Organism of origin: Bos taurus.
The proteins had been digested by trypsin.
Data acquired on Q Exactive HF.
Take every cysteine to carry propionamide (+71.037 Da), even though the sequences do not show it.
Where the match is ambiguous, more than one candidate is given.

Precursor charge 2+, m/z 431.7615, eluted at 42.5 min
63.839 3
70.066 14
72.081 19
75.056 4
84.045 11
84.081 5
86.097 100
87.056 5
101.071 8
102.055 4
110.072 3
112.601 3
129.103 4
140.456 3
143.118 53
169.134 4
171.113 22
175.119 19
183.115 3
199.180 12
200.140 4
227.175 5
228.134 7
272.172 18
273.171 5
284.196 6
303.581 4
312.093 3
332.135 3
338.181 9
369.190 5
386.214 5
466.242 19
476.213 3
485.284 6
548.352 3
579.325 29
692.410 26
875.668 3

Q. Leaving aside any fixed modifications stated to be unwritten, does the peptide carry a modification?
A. No reportable modification.

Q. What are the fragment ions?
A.
- 175.119: y1
- 338.181: y2
- 466.242: y3
- 579.325: y4
- 692.410: y5
- 171.113: b2
- 284.196: b3
- 143.118: a2
- 199.180: internal-IL-CO
- 227.175: internal-IL
- 84.045: immonium Q-NH3
- 86.097: immonium L/I
- 101.071: immonium Q

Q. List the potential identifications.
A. GILLQYR [high, 99%]

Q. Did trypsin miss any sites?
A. No missed cleavages.

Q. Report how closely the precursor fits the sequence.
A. m/z calculated: 431.7609. Resulting error: +1.4 ppm.

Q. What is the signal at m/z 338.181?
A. The signal at m/z 338.181 corresponds to y2, namely the last 2 residues (YR), charge 1+.